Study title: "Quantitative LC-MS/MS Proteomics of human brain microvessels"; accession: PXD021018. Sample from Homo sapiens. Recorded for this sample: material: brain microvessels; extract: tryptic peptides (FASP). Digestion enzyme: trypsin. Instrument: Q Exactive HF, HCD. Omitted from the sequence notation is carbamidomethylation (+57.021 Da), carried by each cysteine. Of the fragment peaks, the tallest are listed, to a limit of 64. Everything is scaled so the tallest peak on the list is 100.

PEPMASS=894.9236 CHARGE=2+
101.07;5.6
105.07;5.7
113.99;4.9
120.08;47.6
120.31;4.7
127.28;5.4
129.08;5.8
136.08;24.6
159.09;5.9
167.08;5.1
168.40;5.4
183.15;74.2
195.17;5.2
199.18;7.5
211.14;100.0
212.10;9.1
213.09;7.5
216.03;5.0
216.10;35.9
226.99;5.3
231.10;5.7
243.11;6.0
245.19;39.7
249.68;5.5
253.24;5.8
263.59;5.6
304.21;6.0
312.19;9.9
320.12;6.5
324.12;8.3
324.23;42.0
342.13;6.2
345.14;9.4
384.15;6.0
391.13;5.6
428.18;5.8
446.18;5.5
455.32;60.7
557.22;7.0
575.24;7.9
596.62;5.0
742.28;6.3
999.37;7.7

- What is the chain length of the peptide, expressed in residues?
  Peptide length = 15 residues.

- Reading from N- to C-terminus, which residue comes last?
  Leucine or isoleucine [L/I].

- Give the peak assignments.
  245.19 is y(2) +LL, 455.32 is y(4) +PL, 216.10 is b(2) +SQ, 345.14 is b(3) +E, 446.18 is b(4) +T, 575.24 is b(5) +E, 999.37 is b(8) +CTY, 428.18 is b(4)-H2O, 557.22 is b(5)-H2O, 312.19 is internal TPL, 324.23 is internal PLL, 391.13 is internal TEC, 101.07 is imm(Q), 120.08 is imm(F), 136.08 is imm(Y)

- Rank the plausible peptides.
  {"SQETECTYFSTPLLL": "99%"}

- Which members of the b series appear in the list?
  b2, b3, b4, b5 and b8.